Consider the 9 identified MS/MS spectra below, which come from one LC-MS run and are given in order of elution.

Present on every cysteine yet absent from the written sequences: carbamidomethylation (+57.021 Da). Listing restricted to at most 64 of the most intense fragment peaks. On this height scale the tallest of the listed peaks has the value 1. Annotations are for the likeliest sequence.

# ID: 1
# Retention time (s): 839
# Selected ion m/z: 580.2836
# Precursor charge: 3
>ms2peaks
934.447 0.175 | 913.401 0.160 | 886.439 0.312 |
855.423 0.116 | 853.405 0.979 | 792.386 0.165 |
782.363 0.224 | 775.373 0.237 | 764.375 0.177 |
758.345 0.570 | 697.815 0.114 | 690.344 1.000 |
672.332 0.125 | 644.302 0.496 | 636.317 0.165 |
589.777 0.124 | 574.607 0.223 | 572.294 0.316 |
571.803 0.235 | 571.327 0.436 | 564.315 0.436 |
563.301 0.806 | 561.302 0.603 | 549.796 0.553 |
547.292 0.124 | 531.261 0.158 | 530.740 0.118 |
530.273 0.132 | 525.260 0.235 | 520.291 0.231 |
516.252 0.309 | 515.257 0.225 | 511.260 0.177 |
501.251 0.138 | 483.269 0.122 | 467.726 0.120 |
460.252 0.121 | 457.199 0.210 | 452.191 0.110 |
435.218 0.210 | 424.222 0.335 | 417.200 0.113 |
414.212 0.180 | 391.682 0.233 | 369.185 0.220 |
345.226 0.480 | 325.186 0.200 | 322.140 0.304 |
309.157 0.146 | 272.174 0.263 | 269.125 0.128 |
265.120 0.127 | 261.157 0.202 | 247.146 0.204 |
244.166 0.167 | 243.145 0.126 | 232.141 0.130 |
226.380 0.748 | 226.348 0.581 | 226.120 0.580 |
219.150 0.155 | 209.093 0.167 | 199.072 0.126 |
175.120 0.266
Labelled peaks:
  175.120 y1+
  232.141 y2+
  345.226 y3+
  460.252 y4+
  561.302 y5+
  690.344 y6+
  853.405 y7+
  414.212 b3+
  515.257 b4+
  644.302 b5+
  758.345 b6+
  886.439 b7+
  525.260 b8++
  589.777 b9++
  697.815 b11++
  672.332 y6-H2O+
  516.252 b8-H2O++
  574.607 parent-NH3+++
Peptide call: RQETENKYETDLGR 0.99

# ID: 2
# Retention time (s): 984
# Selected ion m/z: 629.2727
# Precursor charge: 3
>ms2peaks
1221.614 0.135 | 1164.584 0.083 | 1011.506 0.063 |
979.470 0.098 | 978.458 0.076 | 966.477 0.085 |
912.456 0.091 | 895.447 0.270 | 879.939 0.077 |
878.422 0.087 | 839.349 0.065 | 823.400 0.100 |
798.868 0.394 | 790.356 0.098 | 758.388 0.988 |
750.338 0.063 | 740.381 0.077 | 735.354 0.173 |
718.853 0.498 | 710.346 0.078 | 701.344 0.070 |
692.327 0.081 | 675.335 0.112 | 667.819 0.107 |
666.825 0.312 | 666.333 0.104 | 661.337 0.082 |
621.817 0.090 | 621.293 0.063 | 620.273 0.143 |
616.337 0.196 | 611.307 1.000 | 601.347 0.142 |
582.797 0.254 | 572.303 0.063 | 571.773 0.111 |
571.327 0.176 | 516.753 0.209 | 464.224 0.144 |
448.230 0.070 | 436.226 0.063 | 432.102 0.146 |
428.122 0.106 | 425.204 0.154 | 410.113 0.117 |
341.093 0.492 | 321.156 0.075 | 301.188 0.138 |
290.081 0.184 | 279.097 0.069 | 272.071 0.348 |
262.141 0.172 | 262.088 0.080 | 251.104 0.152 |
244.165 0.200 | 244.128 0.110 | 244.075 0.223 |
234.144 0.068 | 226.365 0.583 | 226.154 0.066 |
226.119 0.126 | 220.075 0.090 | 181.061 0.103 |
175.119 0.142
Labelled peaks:
  244.165 y2+
  301.188 y3+
  661.337 y6+
  758.388 y7+
  895.447 y8+
  448.230 y8++
  966.477 y9+
  1164.584 y11+
  582.797 y11++
  1221.614 y12+
  611.307 y12++
  675.335 y13++
  718.853 y14++
  798.868 y15++
  290.081 b2+
  226.154 y2-H2O+
  740.381 y7-H2O+
  878.422 y8-NH3+
  666.333 y13-H2O++
  666.825 y13-NH3++
  710.346 y14-NH3++
  790.356 y15-NH3++
  272.071 b2-H2O+
  432.102 b3-H2O+
  262.088 a2+
Peptide call: ECCSQGPTAHPSCLGPK 0.99

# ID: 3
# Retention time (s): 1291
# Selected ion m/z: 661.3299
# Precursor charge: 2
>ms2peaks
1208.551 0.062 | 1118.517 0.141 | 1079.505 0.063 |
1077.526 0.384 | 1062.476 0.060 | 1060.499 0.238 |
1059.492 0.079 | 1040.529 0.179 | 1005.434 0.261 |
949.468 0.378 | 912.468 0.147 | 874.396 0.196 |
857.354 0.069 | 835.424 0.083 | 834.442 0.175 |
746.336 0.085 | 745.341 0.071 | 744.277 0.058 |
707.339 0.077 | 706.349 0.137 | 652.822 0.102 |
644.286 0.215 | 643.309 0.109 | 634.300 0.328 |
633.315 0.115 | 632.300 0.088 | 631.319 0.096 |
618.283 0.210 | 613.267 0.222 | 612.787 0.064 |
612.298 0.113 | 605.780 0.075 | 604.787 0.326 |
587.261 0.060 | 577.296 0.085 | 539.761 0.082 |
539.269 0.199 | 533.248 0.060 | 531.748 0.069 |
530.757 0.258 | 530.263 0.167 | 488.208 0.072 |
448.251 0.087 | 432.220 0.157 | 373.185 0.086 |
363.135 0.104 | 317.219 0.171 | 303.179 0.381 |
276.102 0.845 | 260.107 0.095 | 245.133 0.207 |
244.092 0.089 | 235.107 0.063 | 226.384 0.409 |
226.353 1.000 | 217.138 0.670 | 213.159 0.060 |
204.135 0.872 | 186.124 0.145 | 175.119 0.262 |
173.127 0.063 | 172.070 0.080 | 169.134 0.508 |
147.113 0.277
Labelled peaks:
  147.113 y1+
  204.135 y2+
  317.219 y3+
  448.251 y4+
  577.296 y5+
  706.349 y6+
  834.442 y7+
  949.468 y8+
  1077.526 y9+
  539.269 y9++
  1208.551 y10+
  604.787 y10++
  245.133 b2+
  373.185 b3+
  488.208 b4+
  745.341 b6+
  874.396 b7+
  1005.434 b8+
  1118.517 b9+
  186.124 y2-H2O+
  1060.499 y9-NH3+
  530.263 y9-H2O++
  530.757 y9-NH3++
  857.354 b7-NH3+
  217.138 a2+
  652.822 parent-NH3++
  244.092 int. QD
  260.107 int. MQ
Peptide call: LMQDKEEMIGK 0.99

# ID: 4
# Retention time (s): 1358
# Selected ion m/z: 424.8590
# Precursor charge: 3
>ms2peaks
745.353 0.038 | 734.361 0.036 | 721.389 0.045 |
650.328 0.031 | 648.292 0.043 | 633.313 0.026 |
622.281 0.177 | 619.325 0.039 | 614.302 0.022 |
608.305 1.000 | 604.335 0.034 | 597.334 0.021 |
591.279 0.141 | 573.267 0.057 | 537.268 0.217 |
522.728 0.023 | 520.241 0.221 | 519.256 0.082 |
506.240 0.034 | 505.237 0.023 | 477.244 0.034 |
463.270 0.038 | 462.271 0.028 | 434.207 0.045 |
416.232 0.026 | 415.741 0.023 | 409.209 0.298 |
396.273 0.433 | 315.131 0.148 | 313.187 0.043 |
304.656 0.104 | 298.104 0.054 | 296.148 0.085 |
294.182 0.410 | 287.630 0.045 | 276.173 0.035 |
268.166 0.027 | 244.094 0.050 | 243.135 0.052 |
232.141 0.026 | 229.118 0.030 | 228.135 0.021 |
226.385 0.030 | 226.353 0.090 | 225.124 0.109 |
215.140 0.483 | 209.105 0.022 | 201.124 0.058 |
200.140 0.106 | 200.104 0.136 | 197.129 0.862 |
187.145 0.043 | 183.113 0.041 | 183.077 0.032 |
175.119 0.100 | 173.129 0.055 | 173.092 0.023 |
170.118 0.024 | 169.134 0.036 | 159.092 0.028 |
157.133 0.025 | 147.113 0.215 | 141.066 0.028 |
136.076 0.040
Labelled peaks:
  175.119 y1+
  232.141 y2+
  477.244 y5+
  614.302 y6+
  522.728 y9++
  229.118 b2+
  201.124 a2+
  159.092 immonium W
Peptide call: LDWDEHSSAGR 0.90

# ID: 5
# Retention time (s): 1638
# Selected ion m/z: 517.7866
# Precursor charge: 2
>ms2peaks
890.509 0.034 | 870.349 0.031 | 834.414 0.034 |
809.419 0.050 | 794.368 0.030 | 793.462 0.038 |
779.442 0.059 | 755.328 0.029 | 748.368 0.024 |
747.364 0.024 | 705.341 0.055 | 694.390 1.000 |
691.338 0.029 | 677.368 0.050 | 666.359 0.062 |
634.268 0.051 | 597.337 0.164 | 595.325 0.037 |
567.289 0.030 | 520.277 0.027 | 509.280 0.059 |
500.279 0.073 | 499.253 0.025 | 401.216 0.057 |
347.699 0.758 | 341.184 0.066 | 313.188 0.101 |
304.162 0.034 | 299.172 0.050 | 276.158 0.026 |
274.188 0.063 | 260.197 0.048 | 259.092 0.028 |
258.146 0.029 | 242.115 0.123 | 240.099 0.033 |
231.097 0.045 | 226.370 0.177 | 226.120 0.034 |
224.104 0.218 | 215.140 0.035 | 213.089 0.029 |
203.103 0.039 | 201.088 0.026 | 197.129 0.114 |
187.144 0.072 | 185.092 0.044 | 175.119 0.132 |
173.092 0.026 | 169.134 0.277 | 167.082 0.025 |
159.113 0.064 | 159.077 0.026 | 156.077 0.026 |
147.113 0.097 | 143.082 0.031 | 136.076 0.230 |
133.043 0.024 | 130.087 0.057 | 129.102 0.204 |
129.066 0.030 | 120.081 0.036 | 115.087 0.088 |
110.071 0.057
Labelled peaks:
  175.119 y1+
  304.162 y2+
  401.216 y3+
  500.279 y4+
  597.337 y5+
  299.172 y5++
  694.390 y6+
  347.699 y6++
  793.462 y7+
  890.509 y8+
  242.115 b3+
  341.184 b4+
  677.368 y6-NH3+
  224.104 b3-H2O+
  313.188 a4+
  167.082 int. SP-H2O
  169.134 int. PV-CO
  185.092 int. SP
  197.129 int. PV
  520.277 int. PPVPE
Peptide call: GSPVPPVPER 0.99

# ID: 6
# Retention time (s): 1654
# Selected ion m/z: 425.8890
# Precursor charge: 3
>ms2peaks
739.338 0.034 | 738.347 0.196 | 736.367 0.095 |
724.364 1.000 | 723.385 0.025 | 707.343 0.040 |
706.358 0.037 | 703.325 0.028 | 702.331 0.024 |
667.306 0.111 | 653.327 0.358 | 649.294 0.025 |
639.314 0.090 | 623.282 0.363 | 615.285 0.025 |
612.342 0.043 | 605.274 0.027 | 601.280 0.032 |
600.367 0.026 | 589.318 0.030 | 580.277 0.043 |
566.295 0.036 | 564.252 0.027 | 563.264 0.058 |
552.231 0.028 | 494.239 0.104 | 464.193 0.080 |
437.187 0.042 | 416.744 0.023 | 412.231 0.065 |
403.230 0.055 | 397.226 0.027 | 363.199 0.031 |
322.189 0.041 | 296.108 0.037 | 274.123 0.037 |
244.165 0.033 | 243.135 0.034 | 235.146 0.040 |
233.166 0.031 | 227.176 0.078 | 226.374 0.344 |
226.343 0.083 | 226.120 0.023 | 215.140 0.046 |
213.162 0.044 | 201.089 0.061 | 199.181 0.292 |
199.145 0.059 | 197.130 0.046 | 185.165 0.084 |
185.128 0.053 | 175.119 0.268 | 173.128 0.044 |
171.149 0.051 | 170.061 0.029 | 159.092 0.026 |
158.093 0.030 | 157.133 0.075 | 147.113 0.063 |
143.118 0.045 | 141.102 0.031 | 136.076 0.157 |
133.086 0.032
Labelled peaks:
  147.113 y1+
  412.231 y4+
  612.342 y6+
  274.123 b2+
  437.187 b3+
  723.385 y7-NH3+
  136.076 immonium Y
Peptide call: LCYVQSLAGHK 0.90

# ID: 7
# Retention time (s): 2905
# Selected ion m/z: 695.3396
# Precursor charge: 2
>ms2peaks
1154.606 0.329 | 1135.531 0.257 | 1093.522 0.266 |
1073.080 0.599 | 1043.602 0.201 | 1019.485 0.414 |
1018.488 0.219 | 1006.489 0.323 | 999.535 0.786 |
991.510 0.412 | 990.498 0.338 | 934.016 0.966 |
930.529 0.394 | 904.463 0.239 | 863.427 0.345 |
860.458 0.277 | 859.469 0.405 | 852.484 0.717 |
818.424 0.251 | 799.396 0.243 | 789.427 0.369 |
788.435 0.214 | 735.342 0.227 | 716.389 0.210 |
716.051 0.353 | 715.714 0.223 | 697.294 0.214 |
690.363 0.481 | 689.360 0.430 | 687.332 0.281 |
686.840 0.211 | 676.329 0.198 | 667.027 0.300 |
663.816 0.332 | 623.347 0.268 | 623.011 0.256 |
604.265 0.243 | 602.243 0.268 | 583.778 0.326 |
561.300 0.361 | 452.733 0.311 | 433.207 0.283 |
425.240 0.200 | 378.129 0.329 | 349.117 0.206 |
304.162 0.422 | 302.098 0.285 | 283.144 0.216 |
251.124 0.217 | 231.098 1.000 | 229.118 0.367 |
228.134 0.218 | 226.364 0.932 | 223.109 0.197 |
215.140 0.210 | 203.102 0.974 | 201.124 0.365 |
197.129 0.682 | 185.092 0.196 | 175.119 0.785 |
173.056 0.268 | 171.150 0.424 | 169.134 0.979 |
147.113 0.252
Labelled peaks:
  175.119 y1+
  304.162 y2+
  433.207 y3+
  561.300 y4+
  689.360 y5+
  788.435 y6+
  1018.488 y8+
  602.243 b5+
  197.129 a2+
Peptide call: [Gln->pyro-Glu]-QLFDDVQKEER 0.99

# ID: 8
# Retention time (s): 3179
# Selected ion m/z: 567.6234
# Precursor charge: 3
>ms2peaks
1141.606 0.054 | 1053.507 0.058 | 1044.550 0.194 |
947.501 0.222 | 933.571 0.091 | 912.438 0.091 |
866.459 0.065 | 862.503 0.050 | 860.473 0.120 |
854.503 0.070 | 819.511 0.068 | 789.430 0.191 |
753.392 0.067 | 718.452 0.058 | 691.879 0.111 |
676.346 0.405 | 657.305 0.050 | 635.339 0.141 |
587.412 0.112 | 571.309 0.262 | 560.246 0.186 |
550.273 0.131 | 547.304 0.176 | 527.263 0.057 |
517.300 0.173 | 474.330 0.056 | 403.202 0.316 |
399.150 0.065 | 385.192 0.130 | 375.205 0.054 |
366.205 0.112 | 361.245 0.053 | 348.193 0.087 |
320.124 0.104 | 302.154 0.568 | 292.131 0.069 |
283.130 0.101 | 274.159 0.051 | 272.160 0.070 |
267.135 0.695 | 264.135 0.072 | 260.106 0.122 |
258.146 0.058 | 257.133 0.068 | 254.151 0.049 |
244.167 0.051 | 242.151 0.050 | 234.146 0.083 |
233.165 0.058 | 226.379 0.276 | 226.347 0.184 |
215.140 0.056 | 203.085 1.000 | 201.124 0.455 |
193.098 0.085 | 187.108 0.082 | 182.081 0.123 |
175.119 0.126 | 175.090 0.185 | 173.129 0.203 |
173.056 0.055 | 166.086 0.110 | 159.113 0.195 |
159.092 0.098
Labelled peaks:
  175.119 y1+
  547.304 y4+
  274.159 y4++
  676.346 y5+
  789.430 y6+
  860.473 y7+
  947.501 y8+
  1044.550 y9+
  1141.606 y10+
  571.309 y10++
  260.106 b2+
  560.246 b5+
  657.305 b6+
  912.438 b9+
  254.151 int. SAI-H2O
  272.160 int. SAI
Peptide call: VCSVNPPSAIEMQLR 0.99

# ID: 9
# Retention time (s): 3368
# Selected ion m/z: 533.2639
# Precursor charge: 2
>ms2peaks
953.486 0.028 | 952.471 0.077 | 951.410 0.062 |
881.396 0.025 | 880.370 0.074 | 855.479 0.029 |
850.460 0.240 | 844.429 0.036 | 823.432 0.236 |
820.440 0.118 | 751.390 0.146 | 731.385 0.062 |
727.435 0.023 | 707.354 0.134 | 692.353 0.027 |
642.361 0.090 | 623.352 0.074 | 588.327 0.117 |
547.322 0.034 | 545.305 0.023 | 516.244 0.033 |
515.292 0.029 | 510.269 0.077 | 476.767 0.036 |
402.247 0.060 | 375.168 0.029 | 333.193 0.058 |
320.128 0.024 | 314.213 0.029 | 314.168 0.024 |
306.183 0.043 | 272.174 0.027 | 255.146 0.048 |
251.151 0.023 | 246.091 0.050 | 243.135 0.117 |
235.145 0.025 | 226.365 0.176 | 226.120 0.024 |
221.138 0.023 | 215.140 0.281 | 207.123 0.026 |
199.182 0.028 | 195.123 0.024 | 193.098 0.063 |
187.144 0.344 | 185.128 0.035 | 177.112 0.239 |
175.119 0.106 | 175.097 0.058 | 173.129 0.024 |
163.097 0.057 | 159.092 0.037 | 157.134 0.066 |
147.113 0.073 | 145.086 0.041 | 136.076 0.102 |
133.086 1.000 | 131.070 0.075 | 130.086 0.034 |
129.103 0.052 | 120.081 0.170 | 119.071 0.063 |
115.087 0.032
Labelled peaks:
  147.113 y1+
  333.193 y2+
  547.322 y4+
  707.354 y5+
  820.440 y6+
  246.091 b3+
  129.103 y1-H2O+
  130.086 y1-NH3+
  159.092 immonium W
Peptide call: GGMLCTLWK 0.90

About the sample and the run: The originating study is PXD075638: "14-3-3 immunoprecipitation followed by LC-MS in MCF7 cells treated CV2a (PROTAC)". Organism of origin: Homo sapiens. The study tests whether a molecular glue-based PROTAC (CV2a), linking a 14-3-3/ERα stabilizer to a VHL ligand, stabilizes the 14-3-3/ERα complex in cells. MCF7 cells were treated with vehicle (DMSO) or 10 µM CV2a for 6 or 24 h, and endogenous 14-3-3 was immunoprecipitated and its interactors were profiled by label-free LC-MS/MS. Pan-14-3-3 antibody immunoprecipitation from 1 mg lysate on protein A/G magnetic beads, on-bead trypsin digestion, C18 desalting; nanoLC C18 50 cm, 68 min gradient, Orbitrap Exploris 480, DDA HCD positive mode. Cleavage enzyme: trypsin. Recorded with HCD fragmentation (instrument: Orbitrap Exploris 480).